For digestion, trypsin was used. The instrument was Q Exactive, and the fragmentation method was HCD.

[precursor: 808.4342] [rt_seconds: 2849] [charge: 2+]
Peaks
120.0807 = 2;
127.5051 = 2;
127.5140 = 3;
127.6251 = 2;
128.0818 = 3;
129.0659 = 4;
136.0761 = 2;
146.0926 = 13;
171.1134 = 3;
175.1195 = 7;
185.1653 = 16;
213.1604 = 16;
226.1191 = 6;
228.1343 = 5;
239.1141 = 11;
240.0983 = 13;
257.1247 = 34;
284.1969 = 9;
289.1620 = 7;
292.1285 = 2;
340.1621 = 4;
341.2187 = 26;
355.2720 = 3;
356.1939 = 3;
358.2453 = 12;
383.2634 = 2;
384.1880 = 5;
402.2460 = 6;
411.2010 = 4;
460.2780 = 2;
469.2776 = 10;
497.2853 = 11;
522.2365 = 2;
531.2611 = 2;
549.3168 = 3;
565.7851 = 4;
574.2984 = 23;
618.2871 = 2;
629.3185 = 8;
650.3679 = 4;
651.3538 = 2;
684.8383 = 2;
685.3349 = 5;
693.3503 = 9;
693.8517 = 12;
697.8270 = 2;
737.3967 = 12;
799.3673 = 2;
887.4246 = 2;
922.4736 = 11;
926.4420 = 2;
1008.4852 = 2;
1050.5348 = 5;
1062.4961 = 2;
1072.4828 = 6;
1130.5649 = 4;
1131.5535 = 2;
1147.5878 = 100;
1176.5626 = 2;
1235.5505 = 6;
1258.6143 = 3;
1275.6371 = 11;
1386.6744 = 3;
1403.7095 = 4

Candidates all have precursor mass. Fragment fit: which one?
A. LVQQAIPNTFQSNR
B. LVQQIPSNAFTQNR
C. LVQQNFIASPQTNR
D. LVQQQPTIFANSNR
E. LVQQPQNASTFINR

Selected: E, LVQQPQNASTFINR.

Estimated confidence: 0.99
Fragment annotation: y1 (175.1195) | y2 (289.1620) | y3 (402.2460) | y4 (549.3168) | y5 (650.3679) | y6 (737.3967) | y8 (922.4736) | y9 (1050.5348) | y10 (1147.5878) | y10(2+) (574.2984) | y11 (1275.6371) | y12 (1403.7095) | b2 (213.1604) | b3 (341.2187) | b4 (469.2776) | y10-NH3 (1130.5649) | y10-NH3(2+) (565.7851) | y11-NH3 (1258.6143) | y11-H2O(2+) (629.3185) | y12-NH3 (1386.6744) | y12-H2O(2+) (693.3503) | a2 (185.1653) | QP internal (226.1191) | VQ internal (228.1343) | QQ internal (257.1247) | PQN internal (340.1621) | VQQ internal (356.1939) | PQNA internal (411.2010) | imm. F (120.0807) | y12-H2O(2+) 13C (693.8517)